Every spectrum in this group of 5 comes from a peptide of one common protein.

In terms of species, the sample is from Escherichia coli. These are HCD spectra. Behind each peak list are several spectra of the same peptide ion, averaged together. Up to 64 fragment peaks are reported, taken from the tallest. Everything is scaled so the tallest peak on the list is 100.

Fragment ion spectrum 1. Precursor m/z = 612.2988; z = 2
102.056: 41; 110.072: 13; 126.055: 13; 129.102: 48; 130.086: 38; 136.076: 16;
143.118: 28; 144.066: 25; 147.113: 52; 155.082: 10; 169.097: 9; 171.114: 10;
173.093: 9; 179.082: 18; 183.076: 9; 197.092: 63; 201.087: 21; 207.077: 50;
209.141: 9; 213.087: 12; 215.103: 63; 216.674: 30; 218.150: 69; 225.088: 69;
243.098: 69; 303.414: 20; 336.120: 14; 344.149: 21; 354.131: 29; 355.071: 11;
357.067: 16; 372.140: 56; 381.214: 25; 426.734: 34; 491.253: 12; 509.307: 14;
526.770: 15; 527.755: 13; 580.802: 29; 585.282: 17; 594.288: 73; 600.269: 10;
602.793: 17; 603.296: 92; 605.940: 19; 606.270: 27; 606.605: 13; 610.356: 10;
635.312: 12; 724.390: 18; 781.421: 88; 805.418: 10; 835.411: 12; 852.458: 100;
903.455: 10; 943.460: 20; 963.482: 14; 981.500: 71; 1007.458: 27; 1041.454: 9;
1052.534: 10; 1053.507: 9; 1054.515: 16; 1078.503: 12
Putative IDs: {"(ac)-EAEAGNTKYAK": "firm"}
Labelled peaks:
102.056	immonium E
129.102	y(1)-H2O+
130.086	y(1)-NH3+
136.076	immonium Y
144.066	a(1)+
147.113	y(1)+
173.093	internal AE-CO
183.076	internal AE-H2O
201.087	internal AE
215.103	a(2)+
218.150	y(2)+
225.088	b(2)-H2O+
243.098	b(2)+
344.149	a(3)+
354.131	b(3)-H2O+
372.140	b(3)+
381.214	y(3)+
426.734	y(8)++
491.253	y(9)++
509.307	y(4)+
526.770	y(10)++
603.296	precursor-H2O++
610.356	y(5)+
781.421	y(7)+
852.458	y(8)+
963.482	y(9)-H2O+
981.500	y(9)+
1052.534	y(10)+

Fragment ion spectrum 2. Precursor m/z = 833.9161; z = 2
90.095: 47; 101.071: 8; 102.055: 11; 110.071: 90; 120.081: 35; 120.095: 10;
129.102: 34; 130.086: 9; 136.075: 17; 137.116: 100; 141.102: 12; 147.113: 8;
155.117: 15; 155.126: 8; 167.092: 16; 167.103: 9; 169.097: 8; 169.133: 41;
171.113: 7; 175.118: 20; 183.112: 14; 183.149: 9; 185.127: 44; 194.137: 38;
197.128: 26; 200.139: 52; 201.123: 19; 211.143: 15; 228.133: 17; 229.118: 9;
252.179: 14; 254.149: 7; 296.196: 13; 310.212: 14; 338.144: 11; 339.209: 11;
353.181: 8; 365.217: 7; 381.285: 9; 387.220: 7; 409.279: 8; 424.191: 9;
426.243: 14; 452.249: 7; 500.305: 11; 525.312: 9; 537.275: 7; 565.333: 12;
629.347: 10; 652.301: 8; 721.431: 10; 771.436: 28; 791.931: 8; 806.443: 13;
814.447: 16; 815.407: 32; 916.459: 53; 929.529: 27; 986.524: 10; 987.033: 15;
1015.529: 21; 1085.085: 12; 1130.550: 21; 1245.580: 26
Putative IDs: {"VEGK(+8)DDVTGEELTTR(+10)": "firm"}
Labelled peaks:
102.055	immonium E
185.127	y(1)+
201.123	a(2)+
229.118	b(2)+
387.220	y(3)+
424.191	internal GK(+8)DD
500.305	y(4)+
537.275	b(5)+
629.347	y(5)+
652.301	b(6)+
815.407	y(7)+
916.459	y(8)+
1015.529	y(9)+
1130.550	y(10)+
1245.580	y(11)+

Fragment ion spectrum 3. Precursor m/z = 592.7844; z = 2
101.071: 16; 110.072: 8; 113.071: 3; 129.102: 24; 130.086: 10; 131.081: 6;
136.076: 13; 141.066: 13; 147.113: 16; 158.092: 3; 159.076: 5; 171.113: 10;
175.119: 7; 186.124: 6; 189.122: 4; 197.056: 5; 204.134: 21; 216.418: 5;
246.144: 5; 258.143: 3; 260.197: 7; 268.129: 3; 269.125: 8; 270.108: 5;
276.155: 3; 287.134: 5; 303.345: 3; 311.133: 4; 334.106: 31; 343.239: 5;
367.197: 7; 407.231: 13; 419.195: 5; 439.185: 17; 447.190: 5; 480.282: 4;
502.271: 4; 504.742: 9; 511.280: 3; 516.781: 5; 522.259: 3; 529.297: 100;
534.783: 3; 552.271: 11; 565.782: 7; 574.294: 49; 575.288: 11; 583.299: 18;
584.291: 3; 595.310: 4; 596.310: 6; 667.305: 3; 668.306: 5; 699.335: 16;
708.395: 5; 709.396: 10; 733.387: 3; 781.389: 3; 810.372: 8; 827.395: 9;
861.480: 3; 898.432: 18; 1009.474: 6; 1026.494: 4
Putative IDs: {"GTQAQFIME(diox)K": "firm"}
Labelled peaks:
101.071	immonium Q
129.102	y(1)-H2O+
130.086	y(1)-NH3+
131.081	a(2)+
141.066	b(2)-H2O+
147.113	y(1)+
159.076	b(2)+
269.125	b(3)-H2O+
270.108	b(3)-NH3+
287.134	b(3)+
439.185	y(3)+
504.742	y(8)-H2O++
552.271	y(4)+
699.335	y(5)+
810.372	y(6)-NH3+
827.395	y(6)+
898.432	y(7)+
1009.474	y(8)-NH3+
1026.494	y(8)+

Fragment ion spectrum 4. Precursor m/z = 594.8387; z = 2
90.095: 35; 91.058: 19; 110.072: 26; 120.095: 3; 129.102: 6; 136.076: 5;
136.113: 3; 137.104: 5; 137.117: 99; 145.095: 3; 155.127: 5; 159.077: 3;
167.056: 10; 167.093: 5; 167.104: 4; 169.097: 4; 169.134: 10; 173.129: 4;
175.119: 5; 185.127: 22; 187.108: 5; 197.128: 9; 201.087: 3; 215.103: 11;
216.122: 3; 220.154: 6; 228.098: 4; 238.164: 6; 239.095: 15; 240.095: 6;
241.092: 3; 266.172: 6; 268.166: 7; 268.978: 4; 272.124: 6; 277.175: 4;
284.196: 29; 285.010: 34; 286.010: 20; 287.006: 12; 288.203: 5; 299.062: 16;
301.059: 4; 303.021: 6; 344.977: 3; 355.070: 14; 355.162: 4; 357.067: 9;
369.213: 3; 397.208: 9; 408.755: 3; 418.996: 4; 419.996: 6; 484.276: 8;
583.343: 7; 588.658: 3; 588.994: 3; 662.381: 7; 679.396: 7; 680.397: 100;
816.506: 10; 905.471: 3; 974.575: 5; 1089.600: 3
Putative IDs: {"VDGTK(+8)PVAEVR(+10)": "firm"}
Labelled peaks:
185.127	y(1)+
187.108	a(2)+
215.103	b(2)+
268.166	internal PVA
272.124	b(3)+
284.196	y(2)+
355.162	b(4)-H2O+
397.208	internal PVAE
408.755	y(7)++
484.276	y(4)+
583.343	y(5)+
662.381	y(6)-H2O+
680.397	y(6)+
816.506	y(7)+
974.575	y(9)+
1089.600	y(10)+

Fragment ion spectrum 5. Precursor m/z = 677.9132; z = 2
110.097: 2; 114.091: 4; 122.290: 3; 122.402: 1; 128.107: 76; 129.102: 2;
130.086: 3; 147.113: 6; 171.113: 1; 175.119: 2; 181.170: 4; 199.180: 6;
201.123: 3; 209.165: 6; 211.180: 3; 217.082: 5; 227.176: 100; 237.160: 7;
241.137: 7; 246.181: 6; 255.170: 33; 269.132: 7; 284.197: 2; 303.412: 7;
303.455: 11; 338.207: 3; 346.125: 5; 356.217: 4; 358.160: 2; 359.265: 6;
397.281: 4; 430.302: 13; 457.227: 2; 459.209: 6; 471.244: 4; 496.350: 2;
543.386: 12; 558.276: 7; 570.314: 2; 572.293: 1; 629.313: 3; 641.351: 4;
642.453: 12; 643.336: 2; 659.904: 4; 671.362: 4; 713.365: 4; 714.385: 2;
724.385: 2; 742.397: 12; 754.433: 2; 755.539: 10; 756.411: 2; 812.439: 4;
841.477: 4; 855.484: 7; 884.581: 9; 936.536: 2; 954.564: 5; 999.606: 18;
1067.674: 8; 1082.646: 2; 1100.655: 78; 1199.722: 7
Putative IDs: {"(ac)-LVTDELVIALVK": "firm"}
Labelled peaks:
128.107	a(1)+
129.102	y(1)-H2O+
130.086	y(1)-NH3+
147.113	y(1)+
201.123	internal VT
217.082	internal TD
227.176	a(2)+
237.160	b(2)-H2O+
246.181	y(2)+
255.170	b(2)+
284.197	internal VIA
338.207	b(3)-H2O+
346.125	internal TDE
356.217	b(3)+
358.160	internal DEL
359.265	y(3)+
397.281	internal LVIA
430.302	y(4)+
457.227	internal DELV
459.209	internal TDEL
471.244	b(4)+
543.386	y(5)+
642.453	y(6)+
713.365	b(6)+
755.539	y(7)+
812.439	b(7)+
884.581	y(8)+
999.606	y(9)+
1082.646	y(10)-H2O+
1100.655	y(10)+
1199.722	y(11)+

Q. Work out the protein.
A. Adenylate kinase (adk, P69441).

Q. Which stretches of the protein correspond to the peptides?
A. GTQAQFIMEK (14-23), LVTDELVIALVK (58-69), VEGKDDVTGEELTTR (142-156), EAEAGNTKYAK (185-195), VDGTKPVAEVR (196-206).

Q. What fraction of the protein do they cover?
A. Of 214 residues, they cover 59 (28%).